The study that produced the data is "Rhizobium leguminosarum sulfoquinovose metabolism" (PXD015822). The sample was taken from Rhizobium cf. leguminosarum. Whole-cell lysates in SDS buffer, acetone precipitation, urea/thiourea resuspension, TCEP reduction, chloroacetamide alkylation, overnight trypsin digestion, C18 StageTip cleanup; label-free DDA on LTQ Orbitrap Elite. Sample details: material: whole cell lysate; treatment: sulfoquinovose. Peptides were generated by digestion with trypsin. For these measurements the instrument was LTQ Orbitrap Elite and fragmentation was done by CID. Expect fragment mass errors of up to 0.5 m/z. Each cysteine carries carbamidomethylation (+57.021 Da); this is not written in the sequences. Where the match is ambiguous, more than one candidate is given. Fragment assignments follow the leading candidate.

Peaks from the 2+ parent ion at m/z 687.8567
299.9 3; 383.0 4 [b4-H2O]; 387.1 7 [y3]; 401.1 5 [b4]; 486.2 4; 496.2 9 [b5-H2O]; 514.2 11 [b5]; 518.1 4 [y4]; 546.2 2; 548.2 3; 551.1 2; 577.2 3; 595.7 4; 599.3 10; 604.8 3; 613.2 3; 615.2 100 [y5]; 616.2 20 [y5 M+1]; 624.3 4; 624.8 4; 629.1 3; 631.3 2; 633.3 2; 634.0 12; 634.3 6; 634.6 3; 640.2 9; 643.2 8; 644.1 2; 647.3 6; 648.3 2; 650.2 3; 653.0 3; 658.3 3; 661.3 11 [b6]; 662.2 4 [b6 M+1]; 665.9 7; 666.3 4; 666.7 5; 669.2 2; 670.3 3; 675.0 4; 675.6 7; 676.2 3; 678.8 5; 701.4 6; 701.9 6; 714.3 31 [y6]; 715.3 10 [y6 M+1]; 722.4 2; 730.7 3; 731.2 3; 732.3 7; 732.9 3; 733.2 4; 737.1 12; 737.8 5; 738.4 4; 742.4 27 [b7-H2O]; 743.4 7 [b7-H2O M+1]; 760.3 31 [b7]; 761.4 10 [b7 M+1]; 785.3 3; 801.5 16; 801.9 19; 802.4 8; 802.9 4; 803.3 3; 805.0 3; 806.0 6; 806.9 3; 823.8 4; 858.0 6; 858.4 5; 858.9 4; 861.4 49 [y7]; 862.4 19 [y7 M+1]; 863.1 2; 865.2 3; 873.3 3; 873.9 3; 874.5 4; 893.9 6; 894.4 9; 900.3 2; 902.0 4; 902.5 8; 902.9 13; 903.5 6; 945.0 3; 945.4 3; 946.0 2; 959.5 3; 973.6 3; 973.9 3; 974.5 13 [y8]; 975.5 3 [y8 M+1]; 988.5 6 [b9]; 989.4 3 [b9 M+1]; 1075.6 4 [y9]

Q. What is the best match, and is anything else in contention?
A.
1. IGETLFVPMPDR (prob. 99%)

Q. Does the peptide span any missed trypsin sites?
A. Missed cleavages: none.

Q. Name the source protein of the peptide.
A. Sarcosine oxidase subunit alpha (HLI17_04525, A0A7Y2R1E5, Rhizobium laguerreae), residues 965 to 976.

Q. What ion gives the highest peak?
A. At m/z 615.2 the ion is y5, which denotes the last 5 residues (PMPDR), charge 1+.